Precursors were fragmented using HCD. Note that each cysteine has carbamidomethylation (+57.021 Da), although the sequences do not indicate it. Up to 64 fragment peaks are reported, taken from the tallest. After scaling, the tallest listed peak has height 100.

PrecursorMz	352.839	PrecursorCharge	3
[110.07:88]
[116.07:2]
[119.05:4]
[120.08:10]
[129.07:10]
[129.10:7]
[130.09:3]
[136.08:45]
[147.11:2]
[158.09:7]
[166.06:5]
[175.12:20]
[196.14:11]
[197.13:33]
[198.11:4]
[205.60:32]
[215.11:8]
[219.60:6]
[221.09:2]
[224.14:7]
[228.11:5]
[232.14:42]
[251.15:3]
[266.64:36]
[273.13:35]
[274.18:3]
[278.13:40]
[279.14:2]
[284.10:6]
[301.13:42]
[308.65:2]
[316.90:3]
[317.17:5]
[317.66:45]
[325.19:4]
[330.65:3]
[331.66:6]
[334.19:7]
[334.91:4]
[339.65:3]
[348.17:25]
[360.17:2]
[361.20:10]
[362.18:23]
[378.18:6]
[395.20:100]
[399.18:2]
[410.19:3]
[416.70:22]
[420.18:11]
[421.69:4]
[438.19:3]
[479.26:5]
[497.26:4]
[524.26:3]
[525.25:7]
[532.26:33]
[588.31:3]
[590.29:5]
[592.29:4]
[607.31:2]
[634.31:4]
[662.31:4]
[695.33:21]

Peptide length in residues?
Number of residues: 8.

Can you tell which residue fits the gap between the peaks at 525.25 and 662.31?
The distance between the peaks is 137.06, which fits the residue mass of histidine (H), 137.06.

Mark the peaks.
y1+ (175.12) | y2+ (232.14) | y3+ (395.20) | y3++ (198.11) | y4+ (532.26) | y4++ (266.64) | y5+ (695.33) | y5++ (348.17) | y6++ (416.70) | y6+++ (278.13) | b3+ (362.18) | b4+ (525.25) | b5+ (662.31) | b5++ (331.66) | y1-NH3+ (158.09) | y2-NH3+ (215.11) | y3-NH3+ (378.18) | y5-NH3++ (339.65) | a2+ (197.13) | a3+ (334.19) | a5+ (634.31) | int(YG) (221.09) | int(IH) (251.15) | int(HY-CO) (273.13) | int(HY) (301.13) | int(HYH) (438.19) | immonium H (110.07) | immonium Y (136.08)

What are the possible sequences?
(-17.03)-QIHYHYGR, 99%